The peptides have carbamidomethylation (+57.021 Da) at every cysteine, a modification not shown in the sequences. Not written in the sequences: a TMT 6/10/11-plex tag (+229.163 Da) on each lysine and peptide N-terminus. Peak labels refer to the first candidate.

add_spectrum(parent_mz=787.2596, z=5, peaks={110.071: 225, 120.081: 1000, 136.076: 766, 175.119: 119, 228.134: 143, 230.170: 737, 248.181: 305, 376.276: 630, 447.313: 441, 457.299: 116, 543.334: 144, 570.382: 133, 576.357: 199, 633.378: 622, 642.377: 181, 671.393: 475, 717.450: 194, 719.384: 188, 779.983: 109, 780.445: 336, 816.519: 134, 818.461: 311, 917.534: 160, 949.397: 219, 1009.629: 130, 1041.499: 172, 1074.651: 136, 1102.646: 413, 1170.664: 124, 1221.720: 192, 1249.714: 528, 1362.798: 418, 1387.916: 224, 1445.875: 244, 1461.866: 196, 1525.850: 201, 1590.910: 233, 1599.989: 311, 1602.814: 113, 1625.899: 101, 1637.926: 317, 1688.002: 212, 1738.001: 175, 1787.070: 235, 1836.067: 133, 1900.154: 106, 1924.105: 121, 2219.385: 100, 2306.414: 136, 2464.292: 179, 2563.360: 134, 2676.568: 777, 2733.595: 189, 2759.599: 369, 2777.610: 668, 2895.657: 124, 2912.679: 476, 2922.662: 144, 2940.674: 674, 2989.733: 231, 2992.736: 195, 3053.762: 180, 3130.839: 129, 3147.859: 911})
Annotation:
- 376.276: y_1
- 447.313: y_2
- 576.357: y_3
- 633.378: y_4
- 780.445: y_5
- 457.299: b_2
- 570.382: b_3
- 717.450: b_4
- 816.519: b_5
- 1387.916: b_8
- 1599.989: b_10
- 2219.385: b_13
- 2306.414: b_14
- 2676.568: b_18
- 2777.610: b_19
- 2940.674: b_20
- 3053.762: b_21
- 2759.599: b_19-H2O
- 2922.662: b_20-H2O
- 2912.679: a_20
- 671.393: int(TKPD)
- 120.081: immonium F
- 136.076: immonium Y
- 230.170: intact tag
Proposed sequence: NILFVITKPDVYKSPASDTYIVFGEAK
Posterior probability: 0.99
Theoretical neutral mass: 3931.2522 Da
Share of listed intensity explained: 53%
Cleavages seen: 17 of 26
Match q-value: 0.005
Protein match: Nascent polypeptide-associated complex subunit alpha (NACA, Q13765)
Species: Homo sapiens
Order not fixed by the main ion series: N1-I2, I6-K8, P9-D10, V11-K13, P15-D18

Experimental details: The sample material stems from Homo sapiens. Recorded for this sample: material: esophageal biopsy; multiplexed: Barrett's esophagus, paired adjacent normal and non-Barrett's control biopsies. The digesting enzyme was trypsin. The measurements were made on Q Exactive HF-X. Multiply charged fragments may be listed at their singly charged m/z, since the data were charge-deconvoluted.